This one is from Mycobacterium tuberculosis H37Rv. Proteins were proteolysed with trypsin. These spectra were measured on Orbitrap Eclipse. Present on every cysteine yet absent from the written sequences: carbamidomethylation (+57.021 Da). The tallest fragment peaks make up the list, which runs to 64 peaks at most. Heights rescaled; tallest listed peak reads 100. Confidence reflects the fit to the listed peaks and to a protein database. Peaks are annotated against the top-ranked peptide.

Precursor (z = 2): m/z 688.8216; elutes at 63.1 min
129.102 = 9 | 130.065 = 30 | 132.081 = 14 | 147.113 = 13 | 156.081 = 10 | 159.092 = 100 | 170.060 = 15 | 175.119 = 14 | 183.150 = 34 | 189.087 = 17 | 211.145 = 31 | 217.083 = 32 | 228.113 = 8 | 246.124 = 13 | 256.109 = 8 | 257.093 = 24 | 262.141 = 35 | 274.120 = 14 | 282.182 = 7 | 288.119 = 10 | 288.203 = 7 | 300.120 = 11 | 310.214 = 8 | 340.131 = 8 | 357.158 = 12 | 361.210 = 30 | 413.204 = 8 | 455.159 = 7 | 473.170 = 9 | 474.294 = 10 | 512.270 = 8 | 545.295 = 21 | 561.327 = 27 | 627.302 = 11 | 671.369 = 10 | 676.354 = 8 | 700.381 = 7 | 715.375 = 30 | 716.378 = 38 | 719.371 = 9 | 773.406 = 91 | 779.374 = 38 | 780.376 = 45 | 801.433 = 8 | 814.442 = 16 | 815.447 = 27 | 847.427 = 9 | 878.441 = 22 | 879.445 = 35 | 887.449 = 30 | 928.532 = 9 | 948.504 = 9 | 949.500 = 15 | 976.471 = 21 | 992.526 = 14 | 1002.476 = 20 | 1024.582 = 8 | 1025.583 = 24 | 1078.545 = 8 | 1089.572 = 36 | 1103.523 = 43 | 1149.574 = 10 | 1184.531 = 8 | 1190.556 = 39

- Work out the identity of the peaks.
  147.113 -> y1 +K, 262.141 -> y2 +D, 361.210 -> y3 +V, 474.294 -> y4 +I, 561.327 -> y5 +S, 676.354 -> y6 +D, 773.406 -> y7 +P, 887.449 -> y8 +N, 1002.476 -> y9 +D, 1103.523 -> y10 +T, 1190.556 -> y11 +S, 274.120 -> b2 +WS, 129.102 -> y1-H2O, 256.109 -> b2-H2O, 357.158 -> b3-H2O, 246.124 -> a2, 300.120 -> int. PDS, 413.204 -> int. PDSI, 512.270 -> int. PDSIV, 627.302 -> int. PDSIVD, 159.092 -> W immonium

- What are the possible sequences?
  WSTDNPDSIVDK
Assignment confidence: 99%